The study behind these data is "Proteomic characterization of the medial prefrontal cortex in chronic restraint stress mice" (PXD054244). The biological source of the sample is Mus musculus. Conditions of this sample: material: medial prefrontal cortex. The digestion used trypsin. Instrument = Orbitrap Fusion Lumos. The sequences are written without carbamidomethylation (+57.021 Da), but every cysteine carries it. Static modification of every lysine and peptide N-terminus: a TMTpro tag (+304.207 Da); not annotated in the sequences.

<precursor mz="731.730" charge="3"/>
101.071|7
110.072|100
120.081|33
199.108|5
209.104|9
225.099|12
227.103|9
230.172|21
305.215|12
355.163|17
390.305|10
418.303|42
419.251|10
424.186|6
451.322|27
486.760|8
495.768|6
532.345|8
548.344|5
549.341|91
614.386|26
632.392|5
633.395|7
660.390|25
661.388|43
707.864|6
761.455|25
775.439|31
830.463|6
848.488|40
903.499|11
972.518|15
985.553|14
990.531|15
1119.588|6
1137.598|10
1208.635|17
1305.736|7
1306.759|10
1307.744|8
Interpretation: LMPEQSFAHSFYK, high
Calculated monoisotopic mass: 2192.1585 Da
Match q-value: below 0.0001
Protein match: Neurobeachin (Nbea, Q9EPN1)
Species: Mus musculus
Precursor neutral mass: 2192.168 Da
Ions assigned: y1 451.322, y2 614.386, y3 761.455, y4 848.488, y5 985.553, b1 418.303, b2 549.341, b4 775.439, b5 903.499, b6 990.531, b7 1137.598, b8 1208.635, b6-H2O 972.518, b7-H2O 1119.588, b10-H2O²⁺ 707.864, a1 390.305, int. PE-CO 199.108, int. AH 209.104, int. HS 225.099, int. PE 227.103, int. PEQ 355.163, immonium Q 101.071, immonium H 110.072, immonium F 120.081, whole tag 305.215